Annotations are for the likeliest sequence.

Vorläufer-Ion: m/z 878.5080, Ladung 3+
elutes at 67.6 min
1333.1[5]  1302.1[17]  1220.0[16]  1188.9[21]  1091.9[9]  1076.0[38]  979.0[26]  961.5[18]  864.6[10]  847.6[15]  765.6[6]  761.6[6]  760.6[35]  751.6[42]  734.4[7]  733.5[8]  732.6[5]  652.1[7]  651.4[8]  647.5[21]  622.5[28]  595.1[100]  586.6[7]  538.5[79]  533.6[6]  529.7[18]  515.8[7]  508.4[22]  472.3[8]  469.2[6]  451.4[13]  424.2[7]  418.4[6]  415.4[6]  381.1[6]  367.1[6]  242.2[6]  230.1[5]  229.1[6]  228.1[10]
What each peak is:
* 451.4 = y1 +K[+304.2071]
* 508.4 = y2 +G
* 622.5 = y3 +N
* 751.6 = y4 +E
* 864.6 = y5 +I
* 979.0 = y6 +N
* 1091.9 = y7 +I
* 1220.0 = y9 +GA
* 1333.1 = y10 +I
* 418.4 = b1 +[+304.2071]-L
* 533.6 = b2 +D
* 647.5 = b3 +N
* 760.6 = b4 +I
* 381.1 = b4++
* 847.6 = b5 +S
* 961.5 = b6 +N
* 1076.0 = b7 +N
* 538.5 = b7++
* 1188.9 = b8 +L
* 595.1 = b8++
* 1302.1 = b9 +L
* 733.5 = y4-H2O
* 732.6 = a4
* 761.6 = b4 M+1
Interpretation: [+304.2071]-LDNISNNLLIGAINIENGK[+304.2071], 99%
Modified residues: a TMTpro tag on the N-terminus and a TMTpro tag on K19
Molecular formula: C103[13C]14H199N27[15N]4O36
Calculated mass: 2632.5045 Da
Precursor mass error: -0.9 ppm
Intensity explained: 82%
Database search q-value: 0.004
Protein match: Aconitate hydratase, mitochondrial (Aco2, Q99KI0)
Protein positions: 610-628
Taxon: Mus musculus
Neutral mass: 2632.502 Da
Residues the ladder does not order: G11-A12

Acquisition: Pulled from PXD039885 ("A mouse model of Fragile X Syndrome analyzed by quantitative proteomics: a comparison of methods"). The analysed material came from Mus musculus. Recorded for this sample: material: cerebellum; tmt mix: wild type and Fmr1 knockout. The peptides come from proteins digested with trypsin. Mass spectrometer: Orbitrap Eclipse. Fragmentation method: HCD. Low-resolution MS/MS; allow 0.5 m/z on fragment masses.